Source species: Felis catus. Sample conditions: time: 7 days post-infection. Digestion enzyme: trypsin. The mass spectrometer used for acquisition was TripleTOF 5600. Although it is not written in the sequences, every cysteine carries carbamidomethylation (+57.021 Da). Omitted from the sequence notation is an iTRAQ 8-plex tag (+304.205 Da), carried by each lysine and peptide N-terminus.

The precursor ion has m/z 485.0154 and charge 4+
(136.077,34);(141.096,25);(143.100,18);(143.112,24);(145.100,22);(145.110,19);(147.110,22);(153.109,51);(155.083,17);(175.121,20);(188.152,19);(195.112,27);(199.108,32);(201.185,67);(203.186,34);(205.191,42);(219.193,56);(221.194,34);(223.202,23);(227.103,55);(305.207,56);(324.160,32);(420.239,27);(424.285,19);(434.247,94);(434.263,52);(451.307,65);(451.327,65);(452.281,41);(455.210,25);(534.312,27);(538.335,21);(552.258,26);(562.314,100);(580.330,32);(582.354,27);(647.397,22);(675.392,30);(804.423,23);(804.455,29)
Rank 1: EQLEPPEIDMK
ID confidence: high
PTMs: only the fixed ones
Mass error: -5.8 ppm
Intensity explained: 31%
Species: Felis catus
Neutral mass: 1936.032 Da
Residues whose order the peaks leave open: P5-D9
Identified fragments: 562.314 (b2), 434.247 (b1), 451.307 (y1), 675.392 (b3), 804.455 (b4), 582.354 (y2), 534.312 (a2), 552.258 (PPEID internal), 455.210 (PEID internal), 647.397 (a3)